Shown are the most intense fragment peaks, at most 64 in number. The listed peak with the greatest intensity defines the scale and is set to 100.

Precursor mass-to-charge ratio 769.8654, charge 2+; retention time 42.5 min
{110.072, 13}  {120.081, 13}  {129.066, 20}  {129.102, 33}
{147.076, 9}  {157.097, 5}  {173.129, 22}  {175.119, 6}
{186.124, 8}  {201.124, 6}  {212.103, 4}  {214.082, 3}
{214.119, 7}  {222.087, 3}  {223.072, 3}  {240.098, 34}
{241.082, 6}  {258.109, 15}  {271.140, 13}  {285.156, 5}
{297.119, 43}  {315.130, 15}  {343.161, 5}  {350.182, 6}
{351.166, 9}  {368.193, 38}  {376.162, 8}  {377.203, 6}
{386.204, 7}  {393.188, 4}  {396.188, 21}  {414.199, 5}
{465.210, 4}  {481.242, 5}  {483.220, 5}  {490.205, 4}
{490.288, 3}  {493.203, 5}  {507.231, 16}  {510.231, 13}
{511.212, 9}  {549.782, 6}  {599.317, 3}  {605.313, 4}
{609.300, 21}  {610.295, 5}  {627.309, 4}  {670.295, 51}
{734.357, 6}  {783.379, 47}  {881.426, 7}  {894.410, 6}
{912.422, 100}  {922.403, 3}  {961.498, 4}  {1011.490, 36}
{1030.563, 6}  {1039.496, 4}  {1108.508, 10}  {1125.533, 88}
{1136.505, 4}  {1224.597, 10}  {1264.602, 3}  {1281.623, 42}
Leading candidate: EQGVNVEIYNW(+31.99)R - 90%
Molecular formula: C67H99N19O23
Calculated monoisotopic mass: 1537.7161 Da
Mass error: +0.1 ppm
Share of listed intensity explained: 76%
Protein match: Probable extra-cytoplasmic solute receptor,putative component of transport system, tripartite tricarboxylate transport (TTT) family (H16_A3718, Q0K5E7)
Position in protein: 241-252
Taxon: Cupriavidus necator
Precursor neutral mass: 1537.716 Da
Stretches of unproven order: E1-Q2
Identified fragments: y1 +R at 175.119, y2 +W(+31.99) at 393.188, y3 +N at 507.231, y4 +Y at 670.295, y5 +I at 783.379, y6 +E at 912.422, y7 +V at 1011.490, y8 +N at 1125.533, y9 +V at 1224.597, y10 +G at 1281.623, b2 +EQ at 258.109, b3 +G at 315.130, b4 +V at 414.199, b6 +NV at 627.309, y2-NH3 at 376.162, y3-NH3 at 490.205, y6-H2O at 894.410, y8-NH3 at 1108.508, y10-NH3 at 1264.602, b2-H2O at 240.098, b2-NH3 at 241.082, b3-H2O at 297.119, b4-H2O at 396.188, b5-H2O at 510.231, b5-NH3 at 511.212, b6-H2O at 609.300, a4 at 386.204, a6 at 599.317, int. GV-CO at 129.102, int. GV at 157.097, int. VN-CO at 186.124, int. VN at 214.119, int. GVN at 271.140, int. QGV at 285.156, int. NVE at 343.161

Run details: The sample derives from Cupriavidus necator H16. Sample conditions: strain: H16 (DSM 428); genome: GCA_000009285.2; material: whole cells; setting: chemostat steady state; medium: minimal medium, ammonium limitation (fructose carbon source); dilution rate: 0.25 per hour. Cleaved with trypsin. Acquisition: HCD on Q Exactive HF.